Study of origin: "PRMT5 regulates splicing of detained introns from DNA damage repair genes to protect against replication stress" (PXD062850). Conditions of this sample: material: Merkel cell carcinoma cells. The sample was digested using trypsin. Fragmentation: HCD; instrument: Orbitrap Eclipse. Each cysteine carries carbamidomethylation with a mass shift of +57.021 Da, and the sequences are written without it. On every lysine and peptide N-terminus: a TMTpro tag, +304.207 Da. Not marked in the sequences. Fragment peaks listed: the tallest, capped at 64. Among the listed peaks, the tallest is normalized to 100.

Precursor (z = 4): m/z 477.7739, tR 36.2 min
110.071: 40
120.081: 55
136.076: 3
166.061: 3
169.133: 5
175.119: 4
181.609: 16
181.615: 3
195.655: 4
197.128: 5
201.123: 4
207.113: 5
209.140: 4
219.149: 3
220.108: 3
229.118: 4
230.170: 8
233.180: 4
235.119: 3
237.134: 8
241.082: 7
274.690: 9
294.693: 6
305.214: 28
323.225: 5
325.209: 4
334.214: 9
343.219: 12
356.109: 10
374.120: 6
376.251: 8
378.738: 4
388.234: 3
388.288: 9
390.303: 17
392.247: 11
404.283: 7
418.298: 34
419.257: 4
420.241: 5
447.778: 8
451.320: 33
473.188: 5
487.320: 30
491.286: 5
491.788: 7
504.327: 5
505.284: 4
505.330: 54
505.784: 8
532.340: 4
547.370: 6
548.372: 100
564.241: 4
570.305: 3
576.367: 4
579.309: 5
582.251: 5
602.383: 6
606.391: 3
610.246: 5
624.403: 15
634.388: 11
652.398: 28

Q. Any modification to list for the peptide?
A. No, none to report.

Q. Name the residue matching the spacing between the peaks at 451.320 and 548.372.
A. The step is 97.052; proline (P) has residue mass 97.053 and matches it.

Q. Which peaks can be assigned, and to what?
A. 451.320: y1; 548.372: y2; 274.690: y2^2; 343.219: y3^2; 579.309: y7^2; 418.298: b1; 505.330: b2; 652.398: b3; 505.784: y6-18^2; 570.305: y7-18^2; 487.320: b2-18; 634.388: b3-18; 390.303: a1; 624.403: a3; 201.123: internal VE-28; 209.140: internal VH-28; 229.118: internal VE; 235.119: internal HP; 237.134: internal VH; 356.109: internal EED-18; 374.120: internal EED; 473.188: internal VEED; 110.071: Imm-H; 120.081: Imm-F; 305.214: cleaved tag

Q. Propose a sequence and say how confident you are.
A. ISFVEEDVHPK (secure, 99%)